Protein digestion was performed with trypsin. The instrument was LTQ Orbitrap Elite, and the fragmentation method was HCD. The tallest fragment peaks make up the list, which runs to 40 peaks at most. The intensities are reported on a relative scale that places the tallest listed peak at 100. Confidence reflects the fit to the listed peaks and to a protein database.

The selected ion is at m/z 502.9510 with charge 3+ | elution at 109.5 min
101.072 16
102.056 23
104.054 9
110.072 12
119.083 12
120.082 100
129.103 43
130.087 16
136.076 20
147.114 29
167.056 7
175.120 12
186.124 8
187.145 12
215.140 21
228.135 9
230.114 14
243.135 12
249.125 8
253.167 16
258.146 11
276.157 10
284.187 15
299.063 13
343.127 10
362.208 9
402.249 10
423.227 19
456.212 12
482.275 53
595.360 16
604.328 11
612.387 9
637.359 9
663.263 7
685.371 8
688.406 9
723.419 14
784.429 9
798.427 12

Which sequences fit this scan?
LRPDLQFTIFEK
Probability: 0.99

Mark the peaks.
Q immonium at 101.072 | E immonium at 102.056 | F immonium at 120.082 | y1-18 at 129.103 | y1-17 at 130.087 | y1 at 147.114 | b3-18^2+ at 175.120 | internal TI-28 at 187.145 | internal TI at 215.140 | internal FT at 249.125 | b2-17 at 253.167 | y2-18 at 258.146 | y2 at 276.157 | internal FTI at 362.208 | y3 at 423.227 | b4 at 482.275 | b5 at 595.360 | y5 at 637.359 | b6 at 723.419 | y6 at 784.429

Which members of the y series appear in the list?
y1, y2, y3, y5 and y6.

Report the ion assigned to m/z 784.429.
m/z 784.429 is y6: the last 6 residues (FTIFEK), charge 1+.

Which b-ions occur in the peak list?
b4, b5 and b6.

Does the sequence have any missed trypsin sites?
None.